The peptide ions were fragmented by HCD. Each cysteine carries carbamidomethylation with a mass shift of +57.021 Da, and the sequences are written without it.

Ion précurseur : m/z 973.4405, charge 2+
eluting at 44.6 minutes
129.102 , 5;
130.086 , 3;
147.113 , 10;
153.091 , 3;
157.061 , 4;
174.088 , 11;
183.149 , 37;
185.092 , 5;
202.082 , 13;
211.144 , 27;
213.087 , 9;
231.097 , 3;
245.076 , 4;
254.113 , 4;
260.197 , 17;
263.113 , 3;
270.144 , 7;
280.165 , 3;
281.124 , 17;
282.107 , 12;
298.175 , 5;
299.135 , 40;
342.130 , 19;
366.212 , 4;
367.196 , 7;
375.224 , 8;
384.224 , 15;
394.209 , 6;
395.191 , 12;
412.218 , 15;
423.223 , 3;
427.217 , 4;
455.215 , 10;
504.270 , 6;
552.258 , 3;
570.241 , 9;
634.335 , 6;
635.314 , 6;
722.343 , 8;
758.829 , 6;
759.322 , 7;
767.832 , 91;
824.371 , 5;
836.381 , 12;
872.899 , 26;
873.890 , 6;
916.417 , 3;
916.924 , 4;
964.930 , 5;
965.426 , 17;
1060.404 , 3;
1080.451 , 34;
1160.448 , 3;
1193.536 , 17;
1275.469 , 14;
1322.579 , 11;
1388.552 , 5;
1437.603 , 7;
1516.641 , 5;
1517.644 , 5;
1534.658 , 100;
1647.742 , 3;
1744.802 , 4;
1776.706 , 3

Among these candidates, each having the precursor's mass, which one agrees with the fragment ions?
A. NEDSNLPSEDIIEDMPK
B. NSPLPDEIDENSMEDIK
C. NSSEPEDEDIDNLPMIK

NSPLPDEIDENSMEDIK, choice B. b and y ions with a match: 2 for A, 21 for B and 6 for C.

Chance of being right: 99%
Annotation: y1-H2O = 129.102, y1-NH3 = 130.086, y1 = 147.113, a2 = 174.088, internal PL-CO = 183.149, internal SP = 185.092, b2 = 202.082, internal PL = 211.144, internal PD = 213.087, internal DE = 245.076, y2 = 260.197, internal SPL-H2O = 280.165, b3-H2O = 281.124, b3-NH3 = 282.107, internal SPL = 298.175, b3 = 299.135, internal PDE = 342.130, y3 = 375.224, a4 = 384.224, b4-H2O = 394.209, b4-NH3 = 395.191, b4 = 412.218, internal PLPD = 423.223, internal LPDE = 455.215, y4 = 504.270, internal PDEID = 570.241, y6 = 722.343, y13-H2O^2+ = 758.829, y13-NH3^2+ = 759.322, y13^2+ = 767.832, y14^2+ = 824.371, y7 = 836.381, y15^2+ = 872.899, y16^2+ = 916.417, y16^2+ iso1 = 916.924, precursor-NH3^2+ = 964.930, y8 = 965.426, y9 = 1080.451, y10 = 1193.536, y11 = 1322.579, y12 = 1437.603, y13-H2O = 1516.641, y13-NH3 = 1517.644, y13 = 1534.658, y14 = 1647.742, y15 = 1744.802